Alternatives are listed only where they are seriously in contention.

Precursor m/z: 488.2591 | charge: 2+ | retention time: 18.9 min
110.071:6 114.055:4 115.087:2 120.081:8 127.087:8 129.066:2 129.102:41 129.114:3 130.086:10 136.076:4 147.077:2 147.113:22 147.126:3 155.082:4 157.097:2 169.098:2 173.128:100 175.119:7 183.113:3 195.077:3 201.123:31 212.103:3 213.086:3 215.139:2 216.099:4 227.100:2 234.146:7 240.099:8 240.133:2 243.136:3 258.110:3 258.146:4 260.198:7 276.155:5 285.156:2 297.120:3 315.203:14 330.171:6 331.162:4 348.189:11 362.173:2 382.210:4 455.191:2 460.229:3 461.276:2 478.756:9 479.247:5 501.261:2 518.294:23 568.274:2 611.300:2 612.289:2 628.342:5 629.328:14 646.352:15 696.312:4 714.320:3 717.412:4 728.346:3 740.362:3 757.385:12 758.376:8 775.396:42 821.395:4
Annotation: 147.113: y1 +K, 234.146: y2 +S, 348.189: y3 +N, 461.276: y4 +L, 518.294: y5 +G, 646.352: y6 +Q, 775.396: y7 +E, 201.123: b2 +SL, 330.171: b3 +E, 129.102: y1-H2O, 130.086: y1-NH3, 331.162: y3-NH3, 501.261: y5-NH3, 629.328: y6-NH3, 757.385: y7-H2O, 758.376: y7-NH3, 183.113: b2-H2O, 611.300: b6-NH3, 173.128: a2, 479.247: precursor-H2O++, 215.139: internal LE-CO, 240.099: internal EQ-H2O, 243.136: internal LE, 258.110: internal EQ, 285.156: internal GLN
Peptide matches:
1. SLEQGLNSK (99%)
Mods: none | Molecular formula: C40H70N12O16 | Calculated monoisotopic mass: 974.5033 Da | Precursor error: +0.4 ppm | Intensity explained: 71% | Bonds covered: 7 of 8 | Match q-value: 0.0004

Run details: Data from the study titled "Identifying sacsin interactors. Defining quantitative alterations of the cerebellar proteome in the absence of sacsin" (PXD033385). Species in the dataset: Homo sapiens and Mus musculus. Sample details: strain: C57BL/6; material: cerebellum; genotype: Sacs knockout; extract: whole tissue lysate (8 M urea); method: Orbitrap Exploris 480. Digestion protease: trypsin. The technique used to fragment the peptides was HCD.